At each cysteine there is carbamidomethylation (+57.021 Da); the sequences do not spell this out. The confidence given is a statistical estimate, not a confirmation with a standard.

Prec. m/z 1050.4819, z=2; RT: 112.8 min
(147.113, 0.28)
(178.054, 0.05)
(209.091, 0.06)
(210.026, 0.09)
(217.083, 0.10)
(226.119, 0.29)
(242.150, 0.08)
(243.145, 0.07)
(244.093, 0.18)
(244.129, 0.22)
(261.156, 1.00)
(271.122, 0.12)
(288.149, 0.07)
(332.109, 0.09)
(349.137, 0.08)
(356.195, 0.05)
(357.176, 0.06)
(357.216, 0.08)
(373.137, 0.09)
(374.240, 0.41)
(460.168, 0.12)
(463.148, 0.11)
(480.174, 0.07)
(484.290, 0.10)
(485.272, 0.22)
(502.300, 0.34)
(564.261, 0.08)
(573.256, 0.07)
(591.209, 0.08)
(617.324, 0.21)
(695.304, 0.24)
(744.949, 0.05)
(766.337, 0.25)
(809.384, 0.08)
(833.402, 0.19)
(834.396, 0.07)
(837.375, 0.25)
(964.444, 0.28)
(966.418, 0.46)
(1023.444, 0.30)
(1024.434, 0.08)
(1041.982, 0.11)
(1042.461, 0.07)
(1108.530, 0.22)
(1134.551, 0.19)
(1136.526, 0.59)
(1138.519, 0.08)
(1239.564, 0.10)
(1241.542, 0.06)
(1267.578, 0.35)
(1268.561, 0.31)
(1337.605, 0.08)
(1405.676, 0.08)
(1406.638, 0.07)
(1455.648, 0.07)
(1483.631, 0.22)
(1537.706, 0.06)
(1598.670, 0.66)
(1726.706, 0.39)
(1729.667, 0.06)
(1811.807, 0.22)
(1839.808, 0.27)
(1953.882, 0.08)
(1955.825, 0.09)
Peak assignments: 147.113 is y(1) +K, 261.156 is y(2) +N, 374.240 is y(3) +L, 502.300 is y(4) +Q, 617.324 is y(5) +D, 833.402 is y(7) +SE, 964.444 is y(8) +M, 1134.551 is y(10) +GI, 1405.676 is y(13) +AAE, 288.149 is b(2) +MR, 564.261 is b(4) +EF, 695.304 is b(5) +M, 766.337 is b(6) +A, 837.375 is b(7) +A, 966.418 is b(8) +E, 1023.444 is b(9) +G, 1136.526 is b(10) +I, 1267.578 is b(11) +M, 1483.631 is b(13) +SE, 1598.670 is b(14) +D, 1839.808 is b(16) +QL, 243.145 is y(2)-H2O, 244.129 is y(2)-NH3, 357.216 is y(3)-NH3, 484.290 is y(4)-H2O, 485.272 is y(4)-NH3, 271.122 is b(2)-NH3, 809.384 is a(7), 1108.530 is a(10), 1239.564 is a(11), 1455.648 is a(13), 1811.807 is a(16), 1041.982 is precursor-NH3(2+), 217.083 is int SE, 242.150 is int QL, 244.093 is int DQ, 332.109 is int SED, 356.195 is int QLN, 357.176 is int DQL, 373.137 is int EDQ, 460.168 is int SEDQ, 463.148 is int MSED
Possible sequences:
1) MREFMAAEGIMSEDQLNK 99%
Elemental formula: C87H142N24O30S3 | Theoretical neutral mass: 2098.9486 Da | Precursor mass error: +0.3 ppm | Matched intensity: 80% | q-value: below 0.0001 | Protein: pyruvate dehydrogenase (acetyl-transferring) (LtaPh_1813400, A0A640KF87) | Residues whose order the peaks leave open: M1-R2, E3-F4, S12-E13

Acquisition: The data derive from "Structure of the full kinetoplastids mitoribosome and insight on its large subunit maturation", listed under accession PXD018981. The study's record names Leishmania tarentolae and Trypanosoma cruzi cruzi. Digestion enzyme: trypsin. The mass spectrometer used for acquisition was Q Exactive.